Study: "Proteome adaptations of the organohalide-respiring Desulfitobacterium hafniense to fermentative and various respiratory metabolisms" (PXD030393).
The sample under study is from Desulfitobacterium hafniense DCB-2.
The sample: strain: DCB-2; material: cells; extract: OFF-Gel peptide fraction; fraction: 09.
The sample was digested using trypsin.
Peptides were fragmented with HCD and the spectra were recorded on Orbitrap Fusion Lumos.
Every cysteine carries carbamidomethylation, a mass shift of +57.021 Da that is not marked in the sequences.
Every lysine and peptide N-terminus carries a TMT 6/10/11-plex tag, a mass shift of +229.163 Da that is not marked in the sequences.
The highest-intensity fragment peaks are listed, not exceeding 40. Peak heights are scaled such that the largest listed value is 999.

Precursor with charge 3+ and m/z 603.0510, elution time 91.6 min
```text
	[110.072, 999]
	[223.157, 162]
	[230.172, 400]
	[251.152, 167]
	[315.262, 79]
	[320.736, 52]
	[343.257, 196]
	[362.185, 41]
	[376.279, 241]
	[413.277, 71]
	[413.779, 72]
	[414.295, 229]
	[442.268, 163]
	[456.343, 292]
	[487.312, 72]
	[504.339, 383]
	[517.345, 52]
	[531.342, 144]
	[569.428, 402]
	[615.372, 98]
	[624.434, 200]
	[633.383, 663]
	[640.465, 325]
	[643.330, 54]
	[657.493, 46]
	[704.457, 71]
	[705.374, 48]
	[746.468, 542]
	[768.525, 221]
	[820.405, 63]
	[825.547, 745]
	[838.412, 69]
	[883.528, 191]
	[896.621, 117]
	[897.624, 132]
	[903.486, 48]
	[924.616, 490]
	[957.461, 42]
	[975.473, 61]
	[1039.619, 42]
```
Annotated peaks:
| m/z | ion |
|---|---|
| 376.279 | y1 +K |
| 504.339 | y2 +Q |
| 633.383 | y3 +E |
| 746.468 | y4 +L |
| 883.528 | y5 +H |
| 442.268 | y5^2+ |
| 1039.619 | y7 +GV |
| 343.257 | b1 +L |
| 456.343 | b2 +L |
| 569.428 | b3 +L |
| 640.465 | b4 +A |
| 768.525 | b5 +Q |
| 825.547 | b6 +G |
| 924.616 | b7 +V |
| 531.342 | b8^2+ +H |
| 487.312 | y2-NH3 |
| 615.372 | y3-H2O |
| 315.262 | a1 |
| 896.621 | a7 |
| 223.157 | int(HL-CO) |
| 251.152 | int(HL) |
| 110.072 | imm. H |
| 230.172 | cleaved tag |
| 897.624 | a7 isotope |
Sequence: LLLAQGVHLEQK
Est. probability: 0.99
Next best: none in contention
PTMs: only the fixed ones
Formula: C77[13C]8H145N19[15N]2O21
Protein match: FAD dependent oxidoreductase (Dhaf_0834, B8FX11)
Residues: 272-283
Species: Desulfitobacterium hafniense
Precursor neutral mass: 1806.131 Da
Residues the ladder does not order: none